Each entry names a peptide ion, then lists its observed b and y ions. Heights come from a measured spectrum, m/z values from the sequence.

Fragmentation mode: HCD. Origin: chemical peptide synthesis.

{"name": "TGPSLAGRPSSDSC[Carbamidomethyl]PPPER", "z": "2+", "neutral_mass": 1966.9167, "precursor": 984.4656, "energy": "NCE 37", "mz_values": [175.12,595.32,740.40,756.85,842.38,933.94,1126.55,1213.58,1228.53,1373.61,1793.81], "intensity_values": [52,42,22,11,100,12,66,10,69,29,17], "ann": ["y1","y5","b8","y14++","y7","y18++","b12","b13","y11","b14","b18"]}

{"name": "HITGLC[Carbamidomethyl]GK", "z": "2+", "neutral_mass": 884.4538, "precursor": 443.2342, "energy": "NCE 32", "mz_values": [147.11,204.13,251.15,261.66,352.20,364.16,409.22,477.25,522.30,534.27,635.32,682.33,739.36,748.40], "intensity_values": [12,25,67,1,3,60,13,9,11,18,100,3,2,33], "ann": ["y1","y2","b2","b5++","b3","y3","b4","y4","b5","y5","y6","b6","b7","y7"]}

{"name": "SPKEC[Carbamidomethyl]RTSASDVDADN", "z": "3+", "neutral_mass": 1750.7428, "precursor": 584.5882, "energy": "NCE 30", "mz_values": [133.06,157.10,185.09,248.09,313.19,319.12,442.23,509.24,552.76,602.26,610.27,659.81,717.32,752.84,810.35,1017.48,1219.54], "intensity_values": [77,7,5,31,4,4,4,6,7,4,83,39,100,37,63,3,4], "ann": ["y1","b3++","b2","y2","b3","y3","b4","b9++","b10++","b5","b11++","b12++","b13++","b14++","b15++","b9","b11"]}

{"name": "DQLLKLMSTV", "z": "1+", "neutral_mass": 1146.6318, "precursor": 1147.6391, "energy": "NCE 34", "mz_values": [244.09,357.18,470.26,598.36,678.39,711.44,791.47,842.48,904.55,929.51,1032.61], "intensity_values": [57,100,28,6,18,46,5,15,2,6,4], "ann": ["b2","b3","b4","b5","y6","b6","y7","b7","y8","b8","y9"]}

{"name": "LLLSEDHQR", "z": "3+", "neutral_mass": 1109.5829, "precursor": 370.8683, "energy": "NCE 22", "mz_values": [175.12,220.62,227.18,278.14,303.18,340.26,342.66,386.17,440.24,442.71,499.26,555.26,684.31,771.34,884.42], "intensity_values": [1,1,14,2,3,1,4,30,5,100,25,4,6,12,1], "ann": ["y1","y3++","b2","y4++","y2","b3","y5++","y6++","y3","y7++","y8++","y4","y5","y6","y7"]}

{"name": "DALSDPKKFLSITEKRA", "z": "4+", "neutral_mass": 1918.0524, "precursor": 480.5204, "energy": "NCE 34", "mz_values": [187.07,187.63,246.16,252.15,300.16,302.67,359.22,374.25,387.19,402.73,440.94,459.27,473.29,502.21,503.29,511.63,532.81,540.64,578.34,596.86,602.02,604.34,660.90,709.43,717.43,766.94,804.46,810.46,917.54,1064.61,1192.70], "intensity_values": [27,1,2,1,6,12,5,17,2,8,2,6,100,1,14,4,7,37,45,25,4,46,12,29,11,3,18,7,5,5,2], "ann": ["b2","y3++","y2","y4++","b3","y5++","y6++","y3","b4","y7++","y11+++","y8++","y12+++","b5","y4","y13+++","y9++","y14+++","y15+++","y10++","y16+++","y5","y11++","y12++","y6","y13++","y7","y14++","y8","y9","y10"]}

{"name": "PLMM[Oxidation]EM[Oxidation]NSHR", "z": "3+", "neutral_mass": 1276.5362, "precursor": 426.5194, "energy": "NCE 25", "mz_values": [175.12,200.11,211.14,257.13,312.18,330.65,342.18,395.17,399.21,468.69,489.22,513.25,534.21,590.75,618.26,660.29,765.30,789.33,936.37], "intensity_values": [20,8,30,8,22,7,9,3,34,18,9,83,100,62,17,5,11,9,5], "ann": ["y1","y3++","b2","y4++","y2","y5++","b3","y6++","y3","y7++","b4","y4","y8++","y9++","b5","y5","b6","y6","y7"]}

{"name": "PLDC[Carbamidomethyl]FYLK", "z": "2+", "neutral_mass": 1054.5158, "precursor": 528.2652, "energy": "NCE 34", "mz_values": [147.11,211.14,260.20,326.17,423.26,486.20,570.33,633.27,730.36,796.33,845.39,958.47], "intensity_values": [100,65,31,41,18,9,15,23,30,9,83,64], "ann": ["y1","b2","y2","b3","y3","b4","y4","b5","y5","b6","y6","y7"]}

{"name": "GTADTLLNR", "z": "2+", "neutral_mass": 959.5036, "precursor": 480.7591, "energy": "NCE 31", "mz_values": [159.08,175.12,230.11,258.17,289.16,308.69,345.14,402.25,446.19,515.33,559.27,616.38,731.40,802.44], "intensity_values": [44,16,3,1,24,1,8,76,4,57,1,94,100,100], "ann": ["b2","y1","b3","y4++","y2","y5++","b4","y3","b5","y4","b6","y5","y6","y7"]}

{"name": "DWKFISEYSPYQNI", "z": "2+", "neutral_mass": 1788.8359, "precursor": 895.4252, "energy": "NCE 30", "mz_values": [132.10,246.14,302.11,374.20,430.21,577.28,634.32,690.36,721.35,777.39,906.44,1069.50,1156.53], "intensity_values": [9,47,27,30,13,52,100,53,38,10,14,20,31], "ann": ["y1","y2","b2","y3","b3","b4","y5","b5","y6","b6","b7","b8","b9"]}

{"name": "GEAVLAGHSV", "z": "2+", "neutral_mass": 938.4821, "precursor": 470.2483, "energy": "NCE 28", "mz_values": [118.09,187.07,205.12,258.11,292.16,341.70,342.18,357.18,377.22,399.20,411.71,470.24,541.30,583.32,682.39,753.43,822.41], "intensity_values": [1,71,2,100,5,2,17,20,1,27,1,60,1,87,22,23,1], "ann": ["y1","b2","y2","b3","y6++","y7++","y3","b4","y8++","y4","b9++","y5","b6","y6","y7","y8","b9"]}

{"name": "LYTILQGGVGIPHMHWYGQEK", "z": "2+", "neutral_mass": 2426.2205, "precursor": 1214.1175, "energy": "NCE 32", "mz_values": [276.16,277.15,378.20,461.24,491.29,604.37,624.30,656.80,732.43,789.45,810.38,848.41,912.44,945.54,947.44,968.98,1002.56,1025.52,1076.04,1076.54,1078.48,1115.65,1141.06,1157.58,1215.54,1312.59,1349.76,1425.67,1482.69,1581.76,1617.86,1638.78,1695.81,1823.86,1936.95], "intensity_values": [2,27,56,22,22,7,21,3,4,3,22,5,2,2,26,10,6,7,7,8,17,3,3,2,6,100,3,5,23,6,5,9,29,7,10], "ann": ["y2","b2","b3","y4","b4","b5","y5","y10++","b6","b7","y6","y15++","y16++","b9","y7","y17++","b10","y18++","y19++","b19++","y8","b11","b20++","y20++","y9","y10","b13","y11","y12","y13","b15","y14","y15","y16","y17"]}

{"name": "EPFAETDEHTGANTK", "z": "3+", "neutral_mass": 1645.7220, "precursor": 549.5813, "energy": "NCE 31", "mz_values": [147.11,227.10,248.16,362.20,364.69,429.21,433.24,445.21,486.72,490.26,537.25,591.31,601.77,637.29,710.82,728.37,759.35,857.41,919.37,972.44,1056.43,1073.49,1202.53,1273.57], "intensity_values": [9,2,11,5,12,15,4,2,19,23,83,35,82,100,46,21,1,8,1,10,2,12,5,1], "ann": ["y1","b2","y2","y3","y7++","y8++","y4","b4","y9++","y5","y10++","y6","y11++","y12++","y13++","y7","y14++","y8","b8","y9","b9","y10","y11","y12"]}

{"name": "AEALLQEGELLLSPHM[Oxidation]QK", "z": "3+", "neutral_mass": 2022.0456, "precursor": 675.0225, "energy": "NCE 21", "mz_values": [201.09,272.12,275.17,328.66,372.18,385.21,422.21,428.72,485.26,498.29,541.80,559.27,606.33,626.35,634.84,656.32,699.36,743.35,755.39,763.39,812.41,819.93,856.43,876.47,911.99,941.46,969.52,976.51,1054.54,1082.60,1167.63,1268.67,1280.71,1397.71], "intensity_values": [42,35,1,1,4,23,1,2,1,15,1,1,1,4,20,7,25,9,11,73,1,100,5,41,85,1,2,2,2,1,2,1,1,1], "ann": ["b2","b3","y2","y5++","y6++","b4","y3","y7++","y8++","b5","y9++","y4","y10++","b6","y11++","y5","y12++","y6","b7","y13++","b8","y14++","y7","y15++","y16++","b9","y8","y17++","b10","y9","b11","y11","b12","y12"]}